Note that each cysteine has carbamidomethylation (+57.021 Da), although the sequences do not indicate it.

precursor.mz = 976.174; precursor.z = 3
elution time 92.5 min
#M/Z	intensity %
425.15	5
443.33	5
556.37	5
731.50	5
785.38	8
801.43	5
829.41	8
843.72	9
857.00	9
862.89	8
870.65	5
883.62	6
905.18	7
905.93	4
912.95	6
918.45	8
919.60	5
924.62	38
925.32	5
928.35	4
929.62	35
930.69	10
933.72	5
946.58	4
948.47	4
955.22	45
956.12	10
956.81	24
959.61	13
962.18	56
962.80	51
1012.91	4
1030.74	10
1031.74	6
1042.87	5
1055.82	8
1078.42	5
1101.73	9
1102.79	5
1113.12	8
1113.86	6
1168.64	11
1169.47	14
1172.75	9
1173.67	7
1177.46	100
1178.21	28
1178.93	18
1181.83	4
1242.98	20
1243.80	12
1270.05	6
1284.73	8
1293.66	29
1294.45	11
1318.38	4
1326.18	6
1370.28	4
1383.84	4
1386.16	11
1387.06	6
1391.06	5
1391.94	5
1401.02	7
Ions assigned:
731.50	y6
929.62	y8
1030.74	y9
1101.73	y10
1172.75	y11
1042.87	y20++
1078.42	y21++
1177.46	y23++
1242.98	y24++
1293.66	y25++
862.89	y25+++
1386.16	y27++
924.62	y27+++
443.33	b4
956.81	b9
1270.05	b25++
1391.06	b27++
556.37	b5-H2O
843.72	y17++ or b8
930.69	y8 M+1
1031.74	y9 M+1
1102.79	y10 M+1
1173.67	y11 M+1
Best match: (carb)-IGQTMPTALRETGQGGLAATPTGRELEK (fair, 80%)
Measured neutral mass: 2925.500 Da

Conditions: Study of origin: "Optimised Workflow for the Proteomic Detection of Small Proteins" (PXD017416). organism=Bacillus subtilis subsp. subtilis str. 168. Cells sonicated; optional small-protein enrichment on 8.5 nm pore styrene-divinylbenzene resin; TCEP/iodoacetamide; digestion with trypsin, Lys-C or Arg-C (RapiGest in main experiment); C18 tips; nanoLC C18 20 cm; top20 CID on Orbitrap Elite or top10 HCD on Q Exactive. Experimental condition: strain: 168 trp+; material: cells; extract: Lys-C digest; method: LTQ Orbitrap Elite, CID. Proteins were proteolysed with trypsin. The spectra were recorded with CID fragmentation. Fragments were measured at unit resolution, so match them within 0.5 m/z.